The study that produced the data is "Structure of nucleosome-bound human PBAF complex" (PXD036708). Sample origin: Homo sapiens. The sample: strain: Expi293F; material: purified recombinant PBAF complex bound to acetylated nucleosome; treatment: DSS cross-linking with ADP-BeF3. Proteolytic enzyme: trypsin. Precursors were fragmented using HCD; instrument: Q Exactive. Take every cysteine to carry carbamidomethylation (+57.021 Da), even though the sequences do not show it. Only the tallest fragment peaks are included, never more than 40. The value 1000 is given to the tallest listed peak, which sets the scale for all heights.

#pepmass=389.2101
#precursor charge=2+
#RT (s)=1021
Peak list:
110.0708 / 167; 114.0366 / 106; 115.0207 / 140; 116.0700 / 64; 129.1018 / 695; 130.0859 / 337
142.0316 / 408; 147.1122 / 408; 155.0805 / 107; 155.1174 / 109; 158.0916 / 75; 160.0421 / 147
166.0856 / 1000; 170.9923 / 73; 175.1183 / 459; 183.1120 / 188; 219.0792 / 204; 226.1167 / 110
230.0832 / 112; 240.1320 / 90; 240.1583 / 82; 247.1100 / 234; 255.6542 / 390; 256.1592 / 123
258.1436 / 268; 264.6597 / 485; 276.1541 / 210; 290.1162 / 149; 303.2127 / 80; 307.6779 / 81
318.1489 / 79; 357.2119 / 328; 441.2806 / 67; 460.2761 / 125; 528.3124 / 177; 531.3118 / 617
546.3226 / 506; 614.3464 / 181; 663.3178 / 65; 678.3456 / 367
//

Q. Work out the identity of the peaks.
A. 129.10 y1-H2O, 130.09 y1-NH3, 147.11 y1, 183.11 b2-CH4SO, 247.11 b2, 258.14 y2-H2O, 276.15 y2, 290.12 M(+15.99)AA internal, 318.15 b3, 357.21 precursor-CH4SO^2+, 460.28 y4, 531.31 y5, 614.35 y6-CH4SO, 678.35 y6

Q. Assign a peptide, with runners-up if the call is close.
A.
  VM(+15.99)AAIEK (99%)

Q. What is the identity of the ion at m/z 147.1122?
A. The peak at m/z 147.1122 is the ion y1, which here means the last residue (K), charge 1+.